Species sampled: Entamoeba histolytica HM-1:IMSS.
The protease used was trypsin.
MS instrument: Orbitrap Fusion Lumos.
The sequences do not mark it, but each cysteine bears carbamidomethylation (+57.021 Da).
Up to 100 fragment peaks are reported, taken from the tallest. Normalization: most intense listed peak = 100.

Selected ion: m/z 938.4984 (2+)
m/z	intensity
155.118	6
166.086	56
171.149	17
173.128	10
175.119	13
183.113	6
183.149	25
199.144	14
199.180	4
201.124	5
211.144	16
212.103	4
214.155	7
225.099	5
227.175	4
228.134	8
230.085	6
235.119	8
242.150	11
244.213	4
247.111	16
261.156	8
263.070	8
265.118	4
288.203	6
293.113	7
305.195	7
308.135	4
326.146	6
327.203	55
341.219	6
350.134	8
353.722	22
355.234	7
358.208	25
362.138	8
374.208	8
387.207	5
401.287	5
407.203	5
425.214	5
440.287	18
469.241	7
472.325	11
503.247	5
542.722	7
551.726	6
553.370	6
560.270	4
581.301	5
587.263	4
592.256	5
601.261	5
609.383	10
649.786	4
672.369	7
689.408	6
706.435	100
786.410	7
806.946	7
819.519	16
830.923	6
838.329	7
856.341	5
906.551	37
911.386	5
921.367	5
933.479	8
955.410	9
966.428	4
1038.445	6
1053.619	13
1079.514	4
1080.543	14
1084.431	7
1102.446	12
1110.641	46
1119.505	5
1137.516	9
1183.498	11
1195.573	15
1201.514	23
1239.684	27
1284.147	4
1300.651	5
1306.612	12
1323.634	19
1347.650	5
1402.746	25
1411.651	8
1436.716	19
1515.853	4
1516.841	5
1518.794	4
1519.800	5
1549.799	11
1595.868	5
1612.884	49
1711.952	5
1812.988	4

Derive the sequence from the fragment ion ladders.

At charge 2+, a precursor m/z of 938.4984 gives a neutral mass of 1874.982 Da.

Here is the y series, read from the C-terminus and starting from water plus a proton (19.018):
y2 261.156: +242.138 = tentatively E + L/I, or K + N, order unknown
y3 358.208: +97.052 = P
y 672.369: +314.161 = tentatively K + W, order unknown
y 786.410: +114.041 = N
y 933.479: +147.069 = F
y 1080.543: +147.064 = F
y 1195.573: +115.030 = D
y 1323.634: +128.061 = Q
y 1436.716: +113.082 = L/I
y 1549.799: +113.083 = L/I
Going from the last y ion to the whole peptide (MH+): 326.19 = a gap, not read here

b-ion ladder, read starting at the N-terminus, from a single proton (1.007):
b2 199.144: +198.137 = maybe V + V
b3 327.203: +128.059 = Q
b4 440.287: +113.084 = L/I
b5 553.370: +113.083 = L/I
b 1518.794: +965.424 = a gap, not read here
Step from the final b ion to the whole peptide (MH+ - H2O): 339.18 = a gap, not read here

What the steps support is [198.137]QLLQDFFN[314.161]P[242.138]; they leave the rest open. L stands for leucine or isoleucine, which have the same mass.

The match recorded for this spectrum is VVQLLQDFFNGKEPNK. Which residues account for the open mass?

198.137 Da is VV, whose residues add up to 198.137.
314.161 Da is GKE, whose residues add up to 314.159.
242.138 Da is NK, whose residues add up to 242.138.
Whole peptide: calculated 1874.989 Da, measured 1874.982.

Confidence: very high, 99%
Peak identities: 171.149 -> a2, 199.144 -> b2, 261.156 -> y2, 327.203 -> b3, 341.219 -> internal VQL, 355.234 -> internal QLL, 358.208 -> y3, 440.287 -> b4, 469.241 -> y4-18, 553.370 -> b5, 672.369 -> y6, 786.410 -> y7, 830.923 -> y14-17^2+, 933.479 -> y8, 1080.543 -> y9, 1195.573 -> y10, 1306.612 -> y11-17, 1323.634 -> y11, 1436.716 -> y12, 1518.794 -> b13, 1519.800 -> b13 M+1, 1549.799 -> y13